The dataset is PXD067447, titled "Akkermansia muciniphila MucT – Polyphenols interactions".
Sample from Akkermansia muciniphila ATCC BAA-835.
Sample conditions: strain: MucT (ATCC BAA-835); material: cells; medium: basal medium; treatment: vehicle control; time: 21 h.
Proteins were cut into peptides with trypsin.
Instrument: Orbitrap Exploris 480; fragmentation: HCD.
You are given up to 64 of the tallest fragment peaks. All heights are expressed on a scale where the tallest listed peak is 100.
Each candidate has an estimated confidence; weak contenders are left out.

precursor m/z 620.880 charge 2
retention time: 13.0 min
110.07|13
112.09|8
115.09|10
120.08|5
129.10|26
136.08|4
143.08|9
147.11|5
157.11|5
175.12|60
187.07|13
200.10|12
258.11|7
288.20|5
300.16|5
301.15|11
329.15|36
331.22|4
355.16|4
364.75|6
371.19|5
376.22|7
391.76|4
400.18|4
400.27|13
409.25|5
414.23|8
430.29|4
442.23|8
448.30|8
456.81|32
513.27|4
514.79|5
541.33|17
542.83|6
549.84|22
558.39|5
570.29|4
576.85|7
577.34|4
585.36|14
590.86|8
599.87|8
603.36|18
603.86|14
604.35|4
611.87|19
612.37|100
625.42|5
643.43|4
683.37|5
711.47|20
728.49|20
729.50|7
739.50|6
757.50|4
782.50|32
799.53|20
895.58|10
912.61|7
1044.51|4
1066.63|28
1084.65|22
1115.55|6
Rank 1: AAGEIAGLKVRR
Estimated confidence: 99%
Chemical formula: C53H97N19O15 | Backbone bonds with an ion: 11 of 11 | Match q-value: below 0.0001 | From protein: Chaperone protein DnaK (dnaK, B2UKV6) | Protein positions: 158-169 | Neutral mass: 1239.745 Da
Fragment matches:
imm(R-NH3): 112.09
a2: 115.09
b2: 143.08
y1-H2O: 157.11
y1: 175.12
internal GE: 187.07
b3: 200.10
internal AGE: 258.11
internal GEI: 300.16
a4: 301.15
b4: 329.15
y2: 331.22
y6++: 364.75
internal AGEI: 371.19
y7-NH3++: 391.76
y7++: 400.27
y3: 430.29
b5: 442.23
y8-NH3++: 448.30
y8++: 456.81
b6: 513.27
y10-NH3++: 541.33
y10++: 549.84
y4: 558.39
b7: 570.29
y11-NH3++: 576.85
y11++: 585.36
prec-H2O++: 611.87
prec-NH3++: 612.37
b8: 683.37
y6-NH3: 711.47
y6: 728.49
y7-NH3: 782.50
y7: 799.53
y8-NH3: 895.58
y8: 912.61
b11: 1066.63